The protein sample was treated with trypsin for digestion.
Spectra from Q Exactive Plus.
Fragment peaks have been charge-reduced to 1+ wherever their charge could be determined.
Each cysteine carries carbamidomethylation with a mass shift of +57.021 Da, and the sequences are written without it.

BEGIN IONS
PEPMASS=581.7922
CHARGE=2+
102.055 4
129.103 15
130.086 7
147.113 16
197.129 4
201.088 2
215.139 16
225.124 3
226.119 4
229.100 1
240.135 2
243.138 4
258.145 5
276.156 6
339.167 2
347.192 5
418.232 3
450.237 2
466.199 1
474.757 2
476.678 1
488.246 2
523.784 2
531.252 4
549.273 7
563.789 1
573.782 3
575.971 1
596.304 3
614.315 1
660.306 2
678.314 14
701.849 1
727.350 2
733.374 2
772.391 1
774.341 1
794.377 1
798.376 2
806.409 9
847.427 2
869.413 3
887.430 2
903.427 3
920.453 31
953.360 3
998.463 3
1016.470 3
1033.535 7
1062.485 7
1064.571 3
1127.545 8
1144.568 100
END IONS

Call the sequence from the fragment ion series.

Converting the precursor at m/z 581.7922 (2+) to neutral mass gives 1161.570 Da.

y series | from C-terminus | start H2O + H+ (19.018):
y1 147.113: +128.095 = K
y2 276.156: +129.043 = E
y3 347.192: +71.036 = A
y4 418.232: +71.040 = A
y5 549.273: +131.041 = M
y6 678.314: +129.041 = E
y7 806.409: +128.095 = K
y8 920.453: +114.044 = N
y9 1033.535: +113.082 = L/I
Last y -> MH+ (whole peptide): 129.04 = E

b ladder as read from the N-terminus, with a proton (1.007) as the base:
b 614.315: +613.308 = a gap of unknown composition
b 887.430: +273.115 = a gap consistent with C(+57.02) + L/I, or S + W
b 1016.470: +129.040 = E
Delta mass, final b ion to full peptide (MH+ minus water): 128.10 = K

So the match is ELNKEMAAEK, and its mass works out to 1161.570 Da. Caveat: nothing in these steps tells L from I.

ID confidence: firm
What each peak is: a1 = 102.055 | y1-H2O = 129.103 | y1-NH3 = 130.086 | y1 = 147.113 | internal AE = 201.088 | a2 = 215.139 | b2-H2O = 225.124 | y2-H2O = 258.145 | y2 = 276.156 | b3-H2O = 339.167 | y3 = 347.192 | y4 = 418.232 | y5 = 549.273 | b5-H2O = 596.304 | b5 = 614.315 | y6-H2O = 660.306 | y6 = 678.314 | b6-H2O = 727.350 | b7-H2O = 798.376 | y7 = 806.409 | b8-H2O = 869.413 | b8 = 887.430 | y8-NH3 = 903.427 | y8 = 920.453 | b9-H2O = 998.463 | b9 = 1016.470 | y9 = 1033.535